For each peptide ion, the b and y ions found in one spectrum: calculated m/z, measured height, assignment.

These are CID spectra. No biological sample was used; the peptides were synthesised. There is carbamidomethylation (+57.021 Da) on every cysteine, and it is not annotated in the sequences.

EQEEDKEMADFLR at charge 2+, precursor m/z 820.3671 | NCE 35
435.271 100 y3
505.260 10 y8^2+
550.298 40 y4
562.774 30 y9^2+
621.336 40 y5
627.295 30 y10^2+
691.816 20 y11^2+
752.376 100 y6
755.846 80 y12^2+
759.316 10 b6
881.419 90 y7
888.358 20 b7
1009.514 80 y8
1019.399 10 b8
1090.436 10 b9
1124.541 40 y9
1205.463 50 b10
1253.583 30 y10
1382.626 30 y11

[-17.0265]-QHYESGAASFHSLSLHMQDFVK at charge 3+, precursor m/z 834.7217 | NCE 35
249.098 13 b2
378.651 1 b7^2+
384.191 4 y6^2+
393.250 9 y3
412.162 24 b3
414.170 1 b8^2+
452.721 2 y7^2+
457.686 1 b9^2+
508.277 5 y4
509.263 3 y8^2+
531.220 5 b10^2+
541.204 24 b4
552.779 3 y9^2+
599.749 5 b11^2+
609.321 4 y10^2+
628.236 14 b5
636.335 6 y5
643.265 8 b12^2+
652.837 5 y11^2+
685.258 11 b6
699.807 4 b13^2+
721.366 26 y12^2+
743.323 8 b14^2+
756.295 16 b7
767.376 10 y6
794.901 7 y13^2+
799.865 5 b15^2+
827.332 3 b8
868.395 11 b16^2+
873.935 17 y15^2+
904.435 17 y7
909.454 19 y16^2+
914.364 4 b9
933.915 4 b17^2+
937.965 55 y17^2+
981.481 100 y18^2+
997.944 6 b18^2+
1017.519 7 y8
1046.002 57 y19^2+
1055.458 30 b19^2+
1061.432 15 b10
1104.551 14 y9
1127.533 68 y20^2+
1128.992 38 b20^2+
1178.526 17 b21^2+
1196.063 2 y21^2+
1198.491 5 b11
1217.635 6 y10
1285.523 1 b12
1304.667 7 y11
1398.607 2 b13
1441.726 3 y12

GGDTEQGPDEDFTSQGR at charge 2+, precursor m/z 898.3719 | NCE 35
331.125 3 b4
360.199 3 y3
447.231 20 y4
460.167 8 b5
470.212 1 y8^2+
527.725 4 y9^2+
548.279 22 y5
576.252 3 y10^2+
588.226 20 b6
604.763 4 y11^2+
645.247 21 b7
668.792 13 y12^2+
695.347 23 y6
733.313 8 y13^2+
742.300 4 b8
783.837 11 y14^2+
810.374 39 y7
841.350 4 y15^2+
857.327 20 b9
869.861 2 y16^2+
939.417 22 y8
986.370 9 b10
1054.444 24 y9
1101.397 14 b11
1151.496 66 y10
1208.518 100 y11
1248.465 7 b12
1336.576 8 y12
1349.513 7 b13
1436.545 2 b14
1465.619 2 y13
1564.603 4 b15

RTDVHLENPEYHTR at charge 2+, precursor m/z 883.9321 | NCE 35
276.167 3 y2
373.183 80 b3
413.226 8 y3
472.251 19 b4
483.244 2 b8^2+
523.239 1 y8^2+
531.770 1 b9^2+
576.289 98 y4
579.781 1 y9^2+
596.291 7 b10^2+
609.310 12 b5
648.310 3 y10^2+
677.823 3 b11^2+
697.844 1 y11^2+
705.331 7 y5
722.394 18 b6
746.352 11 b12^2+
755.358 3 y12^2+
796.876 11 b13^2+
802.384 38 y6
805.882 16 y13^2+
851.437 81 b7
916.427 78 y7
965.480 33 b8
1045.470 19 y8
1062.533 2 b9
1158.554 18 y9
1191.575 74 b10
1295.613 28 y10
1354.639 20 b11
1394.681 100 y11
1491.698 8 b12
1509.708 15 y12
1592.745 8 b13
1610.756 10 y13

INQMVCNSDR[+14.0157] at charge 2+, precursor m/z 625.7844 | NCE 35
189.135 4 y1
228.134 9 b2
304.162 5 y2
333.137 3 y5^2+
356.193 22 b3
382.671 2 y6^2+
391.194 10 y3
487.233 18 b4
505.237 26 y4
512.221 43 y8^2+
569.242 33 y9^2+
586.302 47 b5
665.267 100 y5
746.332 10 b6
764.336 67 y6
860.375 4 b7
895.376 41 y7
947.407 2 b8
1023.435 23 y8
1062.434 11 b9
1137.478 1 y9

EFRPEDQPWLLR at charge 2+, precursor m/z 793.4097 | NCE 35
288.203 1 y2
433.219 8 b3
530.272 2 b4
577.304 2 y9^2+
587.366 2 y4
593.270 1 b9^2+
655.354 2 y10^2+
659.315 8 b5
684.419 9 y5
728.888 100 y11^2+
774.342 80 b6
812.478 74 y6
902.400 6 b7
927.505 10 y7
1056.547 1 y8
1153.600 28 y9
1185.532 3 b9
1298.616 3 b10
1411.700 6 b11

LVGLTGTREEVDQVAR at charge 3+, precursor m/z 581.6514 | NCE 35
213.160 6 b2
270.181 3 b3
383.265 2 b4
473.283 2 y4
484.313 2 b5
528.788 2 b10^2+
588.310 2 y5
630.321 13 y11^2+
680.844 16 y12^2+
687.378 1 y6
737.386 3 y13^2+
765.897 100 y14^2+
815.431 4 y15^2+
816.421 1 y7

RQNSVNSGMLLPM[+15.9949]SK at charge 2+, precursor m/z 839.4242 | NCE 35
478.233 34 y4
591.317 5 y5
699.353 5 b6
704.401 3 y6
766.371 3 b14^2+
786.385 5 b7
974.447 8 b9
1087.531 16 b10
1200.615 100 b11

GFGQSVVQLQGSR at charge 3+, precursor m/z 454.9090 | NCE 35
205.097 6 b2
224.119 4 y4^2+
262.151 2 y2
280.661 15 y5^2+
319.172 33 y3
344.690 25 y6^2+
390.177 14 b4
394.225 100 y7^2+
443.759 11 y8^2+
447.231 30 y4
477.209 3 b5
487.275 13 y9^2+
560.315 22 y5
576.278 44 b6
579.815 21 y11^2+
675.346 16 b7
688.374 3 y6
787.442 1 y7
803.405 12 b8
916.489 2 b9

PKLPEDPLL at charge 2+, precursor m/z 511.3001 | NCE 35
226.155 13 b2
245.186 3 y2
339.239 16 b3
340.684 3 b6^2+
342.239 38 y3
389.211 10 b7^2+
445.753 100 b8^2+
457.266 7 y4
565.334 7 b5
680.361 51 b6
683.361 21 y6
777.414 5 b7
796.445 23 y7
890.498 12 b8
924.540 1 y8

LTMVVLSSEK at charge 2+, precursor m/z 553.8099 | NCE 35
215.139 17 b2
276.155 2 y2
331.690 2 y6^2+
346.180 5 b3
363.187 21 y3
445.248 23 b4
446.744 16 y8^2+
450.219 40 y4
497.268 2 y9^2+
544.316 100 b5
563.304 32 y5
657.400 26 b6
662.372 52 y6
744.432 13 b7
761.440 30 y7
831.464 2 b8
892.481 79 y8
960.507 3 b9
993.529 5 y9